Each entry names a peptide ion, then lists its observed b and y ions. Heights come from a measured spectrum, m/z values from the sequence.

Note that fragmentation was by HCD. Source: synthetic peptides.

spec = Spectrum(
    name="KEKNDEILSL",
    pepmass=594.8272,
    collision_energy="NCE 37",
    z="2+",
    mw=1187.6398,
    x=[132.1019, 219.1339, 258.1448, 308.1585, 332.2180, 372.6798, 386.2398, 429.2218, 485.7638, 500.2827, 529.2798, 615.3097, 744.3522, 857.4363, 970.5204, 1057.5524],
    I=[45.0, 100.0, 7.0, 5.0, 3.0, 10.0, 9.0, 12.0, 2.0, 4.0, 1.0, 16.0, 42.0, 59.0, 14.0, 3.0],
    assignment=["y1", "y2", "b2", "b5++", "y3", "b6++", "b3", "b7++", "b8++", "b4", "b9++", "b5", "b6", "b7", "b8", "b9"]
)

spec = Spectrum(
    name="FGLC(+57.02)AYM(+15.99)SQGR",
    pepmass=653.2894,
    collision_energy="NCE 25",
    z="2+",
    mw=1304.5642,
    x=[175.1190, 205.0972, 232.1404, 318.1812, 360.1990, 447.2310, 478.2119, 494.7024, 549.2490, 551.2444, 579.7552, 594.2664, 712.3123, 757.3298, 828.3669, 859.3477, 946.3798, 988.3975, 1074.4384, 1101.4816, 1158.5031],
    I=[6.0, 32.0, 23.0, 32.0, 11.0, 43.0, 23.0, 75.0, 17.0, 52.0, 16.0, 47.0, 9.0, 92.0, 100.0, 7.0, 1.0, 83.0, 3.0, 6.0, 9.0],
    assignment=["y1", "b2", "y2", "b3", "y3", "y4", "b4", "y8++", "b5", "y9++", "y10++", "y5", "b6", "y6", "y7", "b7", "b8", "y8", "b9", "y9", "y10"]
)

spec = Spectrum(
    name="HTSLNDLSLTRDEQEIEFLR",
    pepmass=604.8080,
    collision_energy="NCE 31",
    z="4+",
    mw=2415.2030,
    x=[175.1190, 239.1139, 288.2030, 326.1459, 334.6536, 391.1956, 434.7116, 435.2714, 439.2299, 553.2729, 564.3140, 668.2998, 677.3981, 718.3624, 741.8628, 774.9045, 781.3839, 805.8921, 818.4205, 868.4159, 870.4134, 874.9625, 932.4760, 1063.5419],
    I=[10.0, 8.0, 4.0, 4.0, 4.0, 1.0, 4.0, 12.0, 7.0, 10.0, 30.0, 55.0, 14.0, 21.0, 6.0, 28.0, 5.0, 8.0, 100.0, 3.0, 14.0, 5.0, 2.0, 2.0],
    assignment=["y1", "b2", "y2", "b3", "b6++", "b7++", "b8++", "y3", "b4", "b5", "y4", "b6", "y5", "y11++", "b13++", "y12++", "b7", "b14++", "y13++", "b8", "b15++", "y14++", "y15++", "y8"]
)

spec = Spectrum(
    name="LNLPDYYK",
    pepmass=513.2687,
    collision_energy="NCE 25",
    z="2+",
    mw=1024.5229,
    x=[147.1128, 228.1343, 310.1761, 341.2183, 343.1632, 399.7053, 473.2395, 588.2664, 685.3192, 798.4033, 912.4462],
    I=[4.0, 90.0, 4.0, 15.0, 4.0, 5.0, 6.0, 9.0, 100.0, 53.0, 24.0],
    assignment=["y1", "b2", "y2", "b3", "y5++", "y6++", "y3", "y4", "y5", "y6", "y7"]
)

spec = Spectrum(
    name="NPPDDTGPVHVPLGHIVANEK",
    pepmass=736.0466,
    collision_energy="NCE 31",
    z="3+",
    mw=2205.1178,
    x=[147.1128, 212.1030, 276.1554, 309.1557, 390.1983, 405.7271, 434.2378, 461.2354, 490.7798, 515.7331, 539.3062, 560.3038, 565.2673, 588.8404, 657.3699, 673.3879, 697.2787, 755.4304, 783.9412, 810.4468, 834.4650, 867.4683, 891.9785, 893.4000, 908.9706, 949.4919, 980.5524, 998.0184, 1046.5447, 1077.6051, 1129.5272, 1176.6736, 1313.7324],
    I=[5.0, 18.0, 3.0, 4.0, 8.0, 3.0, 4.0, 16.0, 2.0, 10.0, 38.0, 18.0, 2.0, 8.0, 4.0, 11.0, 2.0, 5.0, 10.0, 6.0, 13.0, 13.0, 11.0, 5.0, 1.0, 15.0, 6.0, 58.0, 1.0, 100.0, 3.0, 10.0, 5.0],
    assignment=["y1", "b2", "y2", "b3", "y3", "y7++", "y8++", "y4", "y9++", "b10++", "y10++", "y5", "b11++", "y11++", "y12++", "y6", "b7", "y14++", "y15++", "y7", "y16++", "y8", "y17++", "b9", "b18++", "y18++", "y9", "y19++", "y20++", "y10", "b11", "y11", "y12"]
)

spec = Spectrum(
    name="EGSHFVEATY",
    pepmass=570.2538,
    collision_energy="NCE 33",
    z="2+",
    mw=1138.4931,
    x=[182.0812, 283.1288, 411.1623, 429.1931, 558.2307, 657.2991, 786.3417, 857.3788],
    I=[100.0, 30.0, 8.0, 5.0, 27.0, 25.0, 22.0, 31.0],
    assignment=["y1", "y2", "b4", "b8++", "b5", "b6", "b7", "b8"]
)

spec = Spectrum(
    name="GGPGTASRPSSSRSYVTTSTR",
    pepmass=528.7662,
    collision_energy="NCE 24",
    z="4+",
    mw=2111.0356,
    x=[269.1244, 528.9412, 557.9518, 581.6309, 615.3134, 634.3206, 666.6715],
    I=[12.5, 12.5, 25.0, 68.8, 56.2, 100.0, 37.5],
    assignment=["b4", "y14+++", "y15+++", "y16+++", "y17+++", "y18+++", "y19+++"]
)